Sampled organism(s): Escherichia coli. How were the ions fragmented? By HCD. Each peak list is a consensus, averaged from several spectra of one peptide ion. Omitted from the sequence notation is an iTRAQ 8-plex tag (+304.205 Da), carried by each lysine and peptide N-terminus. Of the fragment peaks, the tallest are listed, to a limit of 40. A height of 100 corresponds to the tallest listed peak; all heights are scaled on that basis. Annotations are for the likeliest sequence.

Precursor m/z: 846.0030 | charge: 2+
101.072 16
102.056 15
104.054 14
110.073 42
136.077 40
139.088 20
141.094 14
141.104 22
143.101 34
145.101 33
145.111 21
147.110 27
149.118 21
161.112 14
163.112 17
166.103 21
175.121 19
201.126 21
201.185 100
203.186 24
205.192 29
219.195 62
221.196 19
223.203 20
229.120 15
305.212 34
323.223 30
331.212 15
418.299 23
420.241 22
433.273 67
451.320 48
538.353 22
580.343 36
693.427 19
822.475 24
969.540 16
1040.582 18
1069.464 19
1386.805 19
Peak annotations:
451.32  y1 +K
538.35  y2 +S
433.27  b1 +Q
580.34  b2 +F
693.43  b3 +I
822.48  b4 +E
969.54  b5 +F
1040.58  b6 +A
101.07  imm(Q)
102.06  imm(E)
305.21  tag ion
Sequence: QFIEFALSK
Conf.: confident
PTMs: only the fixed ones
Matched intensity: 29%
Backbone bonds with an ion: 8 of 8
Taxon: Escherichia coli